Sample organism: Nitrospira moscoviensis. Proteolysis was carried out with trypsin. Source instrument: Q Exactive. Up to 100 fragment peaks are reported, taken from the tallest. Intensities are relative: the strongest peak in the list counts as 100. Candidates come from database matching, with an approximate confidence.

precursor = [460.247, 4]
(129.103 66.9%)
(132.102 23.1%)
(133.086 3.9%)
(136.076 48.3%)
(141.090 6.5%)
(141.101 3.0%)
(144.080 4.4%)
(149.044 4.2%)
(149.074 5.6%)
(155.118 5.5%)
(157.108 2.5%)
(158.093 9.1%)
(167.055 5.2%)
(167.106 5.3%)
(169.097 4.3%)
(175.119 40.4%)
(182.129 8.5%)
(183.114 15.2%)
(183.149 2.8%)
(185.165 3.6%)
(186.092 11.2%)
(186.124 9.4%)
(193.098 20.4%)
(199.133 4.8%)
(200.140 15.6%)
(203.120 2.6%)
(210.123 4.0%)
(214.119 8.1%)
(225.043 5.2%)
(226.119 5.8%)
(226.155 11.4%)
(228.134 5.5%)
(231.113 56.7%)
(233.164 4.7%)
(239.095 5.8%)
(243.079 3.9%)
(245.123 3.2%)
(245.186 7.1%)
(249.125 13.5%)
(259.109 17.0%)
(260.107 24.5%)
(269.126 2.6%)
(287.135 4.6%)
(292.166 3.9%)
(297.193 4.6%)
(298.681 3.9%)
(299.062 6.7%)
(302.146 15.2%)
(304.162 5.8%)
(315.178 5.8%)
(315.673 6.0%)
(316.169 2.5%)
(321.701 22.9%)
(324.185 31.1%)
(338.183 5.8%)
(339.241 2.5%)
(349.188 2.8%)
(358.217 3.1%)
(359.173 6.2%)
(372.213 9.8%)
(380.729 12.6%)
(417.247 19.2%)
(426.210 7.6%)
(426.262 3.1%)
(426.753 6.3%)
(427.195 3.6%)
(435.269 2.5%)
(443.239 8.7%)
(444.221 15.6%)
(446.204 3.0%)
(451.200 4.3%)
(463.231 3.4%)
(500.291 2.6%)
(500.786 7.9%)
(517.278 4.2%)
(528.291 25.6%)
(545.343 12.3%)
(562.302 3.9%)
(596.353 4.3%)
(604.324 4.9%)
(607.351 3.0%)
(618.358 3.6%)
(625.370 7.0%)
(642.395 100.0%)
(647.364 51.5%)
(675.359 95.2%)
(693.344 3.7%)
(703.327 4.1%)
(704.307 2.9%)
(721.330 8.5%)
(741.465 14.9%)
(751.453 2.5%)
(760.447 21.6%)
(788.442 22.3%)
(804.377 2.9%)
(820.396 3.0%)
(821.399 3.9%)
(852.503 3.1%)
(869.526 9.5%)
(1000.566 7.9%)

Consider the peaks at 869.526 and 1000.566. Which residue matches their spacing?
Observed difference: 131.040. Matching residue: methionine (M). Residue mass: 131.040.

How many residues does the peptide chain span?
A total of 15 residues.

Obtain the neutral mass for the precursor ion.
Using (m/z − 1.00728) × 4, the mass is 1836.959 Da.

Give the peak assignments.
175.12	y1
304.16	y2
417.25	y3
545.34	y4
642.40	y5
321.70	y5++
741.47	y6
869.53	y7
435.27	y7++
1000.57	y8
500.79	y8++
157.11	y1-H2O
158.09	y1-NH3
287.14	y2-NH3
625.37	y5-NH3
852.50	y7-NH3
426.26	y7-H2O++
426.75	y7-NH3++
259.11	b2-H2O
721.33	b6-H2O
820.40	b7-H2O
249.13	a2
339.24	internal PKL
349.19	internal GYK
359.17	internal VMQ
463.23	internal GYKN
136.08	imm. Y

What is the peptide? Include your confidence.
EFGYKNVMQVPKLER
Assignment confidence: 0.99
Other contenders: none

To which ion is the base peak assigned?
Ion: y5. m/z: 642.395. Corresponds to the last 5 residues (PKLER), charge 1+.

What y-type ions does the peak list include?
y1, y2, y3, y4, y5, y6, y7 and y8.

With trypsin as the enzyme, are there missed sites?
2, after K5 and K12.

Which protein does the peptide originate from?
Large ribosomal subunit protein uL5 (rplE, A0A0K2G9J7), residues 55 to 69.